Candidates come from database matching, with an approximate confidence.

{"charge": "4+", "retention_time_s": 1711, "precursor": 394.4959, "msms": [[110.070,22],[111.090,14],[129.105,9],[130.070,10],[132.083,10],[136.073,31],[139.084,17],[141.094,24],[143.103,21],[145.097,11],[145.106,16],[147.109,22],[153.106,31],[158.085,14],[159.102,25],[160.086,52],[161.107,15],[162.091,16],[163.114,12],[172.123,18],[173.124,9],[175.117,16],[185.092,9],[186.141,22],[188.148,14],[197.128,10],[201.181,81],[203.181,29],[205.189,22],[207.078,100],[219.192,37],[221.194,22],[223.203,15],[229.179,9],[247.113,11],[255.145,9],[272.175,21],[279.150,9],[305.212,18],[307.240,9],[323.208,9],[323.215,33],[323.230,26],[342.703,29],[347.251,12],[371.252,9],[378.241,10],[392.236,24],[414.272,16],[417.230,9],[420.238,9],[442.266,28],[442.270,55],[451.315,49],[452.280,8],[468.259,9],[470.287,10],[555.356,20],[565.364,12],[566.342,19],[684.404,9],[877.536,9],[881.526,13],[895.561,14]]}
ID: (+304.21)-HIEVLIDK(+304.21)
Certainty: confident
Other candidates: none in contention
Modified residues: an iTRAQ 8-plex tag on the N-terminus and an iTRAQ 8-plex tag on K8; Elemental formula: C58[13C]14H123N17[15N]2O19; Monoisotopic mass: 1573.9653 Da; Mass error: -6.8 ppm; Source protein: Sterol carrier protein 2 (Scp2, P32020); Residues: 143-150; Species: Mus musculus; Order not shown by the fragments: none
Assigned peaks:
* 110.070 = Imm-H
* 305.212 = whole tag
* 342.703 = b3(2+)
* 392.236 = b4(2+)
* 414.272 = a1
* 442.270 = b1
* 451.315 = y1
* 555.356 = b2
* 566.342 = y2
* 684.404 = b3

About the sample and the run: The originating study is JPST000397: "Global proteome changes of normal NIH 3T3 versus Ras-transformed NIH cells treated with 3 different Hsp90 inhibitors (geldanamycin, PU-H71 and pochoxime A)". The sample was obtained from Mus musculus. Recorded for this sample: material: cultured fibroblast cells; time: 24 h treatment; medium: DMEM with 10% fetal bovine serum; mixed in run: normal NIH-3T3 and Ras-transformed NIH-3T3 cells treated with vehicle (DMSO), geldanamycin, PU-H71 or pochoxime A. Protease for the digest: trypsin. Recorded on TripleTOF 5600.